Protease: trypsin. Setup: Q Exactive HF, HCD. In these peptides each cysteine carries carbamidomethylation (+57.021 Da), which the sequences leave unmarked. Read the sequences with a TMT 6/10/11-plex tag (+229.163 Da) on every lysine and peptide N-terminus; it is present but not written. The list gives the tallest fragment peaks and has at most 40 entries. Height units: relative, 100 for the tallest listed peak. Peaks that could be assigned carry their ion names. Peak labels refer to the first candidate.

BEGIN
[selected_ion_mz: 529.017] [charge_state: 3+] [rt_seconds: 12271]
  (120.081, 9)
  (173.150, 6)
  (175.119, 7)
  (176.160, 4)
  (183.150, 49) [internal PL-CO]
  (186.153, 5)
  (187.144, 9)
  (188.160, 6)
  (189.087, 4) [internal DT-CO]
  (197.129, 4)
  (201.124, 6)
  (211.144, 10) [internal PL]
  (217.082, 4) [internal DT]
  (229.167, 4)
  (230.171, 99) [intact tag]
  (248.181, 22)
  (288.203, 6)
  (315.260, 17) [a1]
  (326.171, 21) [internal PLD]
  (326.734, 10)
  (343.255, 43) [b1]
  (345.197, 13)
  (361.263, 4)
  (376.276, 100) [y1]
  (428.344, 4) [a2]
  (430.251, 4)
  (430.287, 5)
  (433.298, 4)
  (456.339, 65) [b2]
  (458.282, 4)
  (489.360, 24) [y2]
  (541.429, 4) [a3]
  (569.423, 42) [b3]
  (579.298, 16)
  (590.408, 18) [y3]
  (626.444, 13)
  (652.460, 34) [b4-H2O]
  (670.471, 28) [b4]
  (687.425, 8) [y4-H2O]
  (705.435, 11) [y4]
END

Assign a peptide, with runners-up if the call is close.
ILITPLDTLK (prob. 99%)